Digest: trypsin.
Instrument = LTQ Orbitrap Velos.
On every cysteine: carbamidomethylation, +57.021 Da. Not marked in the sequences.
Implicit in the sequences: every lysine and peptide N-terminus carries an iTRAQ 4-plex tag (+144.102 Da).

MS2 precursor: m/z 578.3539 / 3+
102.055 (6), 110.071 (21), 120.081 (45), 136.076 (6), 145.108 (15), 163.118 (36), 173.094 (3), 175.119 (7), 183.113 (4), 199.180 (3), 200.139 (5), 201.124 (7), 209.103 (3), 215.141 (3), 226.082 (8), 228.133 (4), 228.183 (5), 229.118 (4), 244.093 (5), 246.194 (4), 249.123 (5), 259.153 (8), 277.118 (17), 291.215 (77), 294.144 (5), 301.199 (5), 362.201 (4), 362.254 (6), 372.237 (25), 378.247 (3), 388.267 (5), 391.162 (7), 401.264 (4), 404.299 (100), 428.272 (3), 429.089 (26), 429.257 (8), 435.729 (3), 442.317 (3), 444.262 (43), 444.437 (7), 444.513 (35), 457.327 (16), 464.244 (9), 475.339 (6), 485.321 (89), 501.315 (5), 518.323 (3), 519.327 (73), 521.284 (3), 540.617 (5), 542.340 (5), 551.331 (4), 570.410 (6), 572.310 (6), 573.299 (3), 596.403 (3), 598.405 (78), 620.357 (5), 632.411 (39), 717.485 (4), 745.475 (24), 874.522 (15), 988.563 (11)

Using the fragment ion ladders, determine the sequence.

For precursor m/z 578.3539 and charge 3+: neutral mass 1732.040 Da.

Starting from water plus a proton (19.018), the y series reads from the C-terminus:
y1 291.215: +272.197 = K(+144.10)
y2 404.299: +113.084 = L/I
y3 519.327: +115.028 = D
y4 632.411: +113.084 = L/I
MH+ exceeds the last y ion by 1100.64, corresponding to an unassigned stretch

b ladder (N-terminus first), start = proton (1.007):
b1 259.153: +258.146 = N with the terminal +144.10
b2 372.237: +113.084 = L/I
b3 485.321: +113.084 = L/I
b4 598.405: +113.084 = L/I
b5 745.475: +147.070 = F
b6 874.522: +129.047 = E
b7 988.563: +114.041 = N

b 988.563 plus y 632.411 differs from the neutral mass plus two protons by 113.08 = L/I

For the matched peptide, NLLIFENLIDLK, the calculated mass is 1732.038 Da. The ladders do not distinguish L from I.

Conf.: 99%
Assignments: {"291.215": "y1", "404.299": "y2", "519.327": "y3", "632.411": "y4", "259.153": "b1", "372.237": "b2", "485.321": "b3", "598.405": "b4", "745.475": "b5", "874.522": "b6", "988.563": "b7", "501.315": "y3-H2O", "457.327": "a3", "570.410": "a4", "200.139": "int NL-CO", "201.124": "int ID-CO", "226.082": "int EN-H2O", "228.133": "int NL", "229.118": "int ID", "244.093": "int EN", "249.123": "int FE-CO", "277.118": "int FE", "391.162": "int FEN", "102.055": "imm(E)", "120.081": "imm(F)", "145.108": "intact tag"}